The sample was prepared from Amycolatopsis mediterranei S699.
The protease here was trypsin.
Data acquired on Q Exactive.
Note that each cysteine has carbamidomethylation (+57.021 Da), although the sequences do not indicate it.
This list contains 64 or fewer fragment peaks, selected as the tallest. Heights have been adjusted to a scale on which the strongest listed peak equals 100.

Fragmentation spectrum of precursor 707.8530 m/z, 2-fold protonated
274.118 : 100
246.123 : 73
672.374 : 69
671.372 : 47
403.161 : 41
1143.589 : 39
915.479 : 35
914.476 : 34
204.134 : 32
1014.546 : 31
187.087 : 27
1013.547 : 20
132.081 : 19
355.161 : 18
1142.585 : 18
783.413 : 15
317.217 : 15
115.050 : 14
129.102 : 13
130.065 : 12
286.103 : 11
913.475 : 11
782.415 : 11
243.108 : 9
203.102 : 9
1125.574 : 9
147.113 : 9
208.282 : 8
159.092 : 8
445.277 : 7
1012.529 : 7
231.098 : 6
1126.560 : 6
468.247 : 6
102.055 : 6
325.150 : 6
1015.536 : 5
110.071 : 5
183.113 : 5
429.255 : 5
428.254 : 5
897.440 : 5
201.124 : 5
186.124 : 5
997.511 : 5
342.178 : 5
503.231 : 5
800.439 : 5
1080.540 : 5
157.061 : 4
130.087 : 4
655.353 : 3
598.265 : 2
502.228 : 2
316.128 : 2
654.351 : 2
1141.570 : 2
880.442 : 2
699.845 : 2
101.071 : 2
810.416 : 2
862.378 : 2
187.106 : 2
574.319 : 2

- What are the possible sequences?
  SWEVNQPEQLGK [secure]

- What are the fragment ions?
  147.113 = y1 +K | 204.134 = y2 +G | 317.217 = y3 +L | 445.277 = y4 +Q | 574.319 = y5 +E | 671.372 = y6 +P | 913.475 = y8 +NQ | 274.118 = b2 +SW | 403.161 = b3 +E | 502.228 = b4 +V | 129.102 = y1-H2O | 130.087 = y1-NH3 | 186.124 = y2-H2O | 187.106 = y2-NH3 | 428.254 = y4-NH3 | 654.351 = y6-NH3 | 598.265 = b5-H2O | 246.123 = a2 | 243.108 = internal-NQ | 316.128 = internal-WE | 342.178 = internal-VNQ | 355.161 = internal-QPE | 468.247 = internal-PEQL | 101.071 = imm(Q) | 102.055 = imm(E) | 159.092 = imm(W)